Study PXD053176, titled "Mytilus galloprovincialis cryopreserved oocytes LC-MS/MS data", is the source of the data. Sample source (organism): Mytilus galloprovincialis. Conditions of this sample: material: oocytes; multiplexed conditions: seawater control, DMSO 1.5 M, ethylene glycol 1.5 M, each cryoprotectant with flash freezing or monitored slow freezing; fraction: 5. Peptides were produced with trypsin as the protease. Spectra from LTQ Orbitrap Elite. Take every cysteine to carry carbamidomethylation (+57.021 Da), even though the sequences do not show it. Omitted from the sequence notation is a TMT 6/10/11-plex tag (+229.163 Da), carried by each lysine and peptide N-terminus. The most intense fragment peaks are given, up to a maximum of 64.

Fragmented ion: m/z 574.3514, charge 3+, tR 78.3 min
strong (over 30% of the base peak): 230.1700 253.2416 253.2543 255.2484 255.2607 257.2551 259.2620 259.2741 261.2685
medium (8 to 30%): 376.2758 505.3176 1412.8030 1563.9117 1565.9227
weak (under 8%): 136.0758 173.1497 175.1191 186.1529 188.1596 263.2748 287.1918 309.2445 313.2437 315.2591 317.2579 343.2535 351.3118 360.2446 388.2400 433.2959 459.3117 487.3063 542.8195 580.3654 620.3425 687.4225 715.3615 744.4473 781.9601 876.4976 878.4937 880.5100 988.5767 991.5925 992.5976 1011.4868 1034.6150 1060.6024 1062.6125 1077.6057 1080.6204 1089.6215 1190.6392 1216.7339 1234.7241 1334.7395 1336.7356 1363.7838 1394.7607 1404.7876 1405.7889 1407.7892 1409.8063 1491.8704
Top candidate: GTVSLGKDEK 90%
Monoisotopic mass: 1720.0339 Da
Share of listed intensity explained: 15%
Backbone bonds with an ion: 8 of 9
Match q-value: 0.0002
Order not fixed by the main ion series: S4-L5
Fragment ions:
m/z 230.17: intact tag
m/z 376.28: y(1)
m/z 505.32: y(2)
m/z 388.24: b(2)
m/z 487.31: b(3)
m/z 1234.72: y(7)
m/z 620.34: y(3)
m/z 360.24: a(2)
m/z 287.19: b(1)
m/z 459.31: a(3)
m/z 1034.62: y(5)
m/z 1216.73: b(8)
m/z 687.42: b(5)
m/z 744.45: b(6)